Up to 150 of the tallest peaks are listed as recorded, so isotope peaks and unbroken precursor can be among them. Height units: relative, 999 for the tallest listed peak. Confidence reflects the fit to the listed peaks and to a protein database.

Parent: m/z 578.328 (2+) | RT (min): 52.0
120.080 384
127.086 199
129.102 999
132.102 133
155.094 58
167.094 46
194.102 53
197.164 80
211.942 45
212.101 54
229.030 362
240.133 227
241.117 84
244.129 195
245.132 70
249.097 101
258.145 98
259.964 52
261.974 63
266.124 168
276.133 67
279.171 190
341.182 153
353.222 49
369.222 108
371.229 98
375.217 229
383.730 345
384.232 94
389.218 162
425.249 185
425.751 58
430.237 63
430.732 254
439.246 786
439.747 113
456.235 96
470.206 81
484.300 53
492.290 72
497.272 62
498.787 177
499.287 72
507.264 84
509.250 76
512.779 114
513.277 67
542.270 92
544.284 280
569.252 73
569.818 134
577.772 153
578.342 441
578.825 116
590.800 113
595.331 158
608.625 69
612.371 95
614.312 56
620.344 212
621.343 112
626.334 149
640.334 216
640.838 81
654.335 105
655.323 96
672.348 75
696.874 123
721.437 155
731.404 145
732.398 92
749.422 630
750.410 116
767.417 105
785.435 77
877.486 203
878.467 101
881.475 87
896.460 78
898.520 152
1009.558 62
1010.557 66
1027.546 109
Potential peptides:
- KELLQHQFL, very strong, 99%
Mods: none
Formula: C54H86N14O14
Explained intensity: 47%
Cleavages seen: 8 of 8
From protein: Serine/threonine-protein kinase PAK 1 (PAK1, Q13153)
Precursor neutral mass: 1154.641 Da
Residues whose order the peaks leave open: none
Fragment matches: y1+ at 132.102, y2+ at 279.171, y4+ at 544.284, y5+ at 672.348, y6+ at 785.435, y7+ at 898.520, y8+ at 1027.546, b2+ at 258.145, b3+ at 371.229, b5+ at 612.371, b6+ at 749.422, b6++ at 375.217, b7+ at 877.486, b7++ at 439.246, b8++ at 512.779, y3-H2O+ at 389.218, y5-NH3+ at 655.323, y7-NH3+ at 881.475, y8-H2O+ at 1009.558, b2-H2O+ at 240.133, b2-NH3+ at 241.117, b3-H2O+ at 353.222, b6-H2O+ at 731.404, b6-NH3+ at 732.398, b7-H2O++ at 430.237, b7-NH3++ at 430.732, a6+ at 721.437, prec-NH3++ at 569.818, internal QH at 266.124, internal QF at 276.133, internal LLQH at 492.290, internal LQHQ at 507.264, immonium F at 120.080, b7++ isotope at 439.747, b8++ isotope at 513.277, y8-H2O+ isotope at 1010.557

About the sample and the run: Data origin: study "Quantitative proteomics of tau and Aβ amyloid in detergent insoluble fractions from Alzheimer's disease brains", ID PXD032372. The sample was obtained from Homo sapiens. Proteolytic enzyme: Lys-N. Precursors were fragmented using HCD; instrument: Orbitrap Eclipse.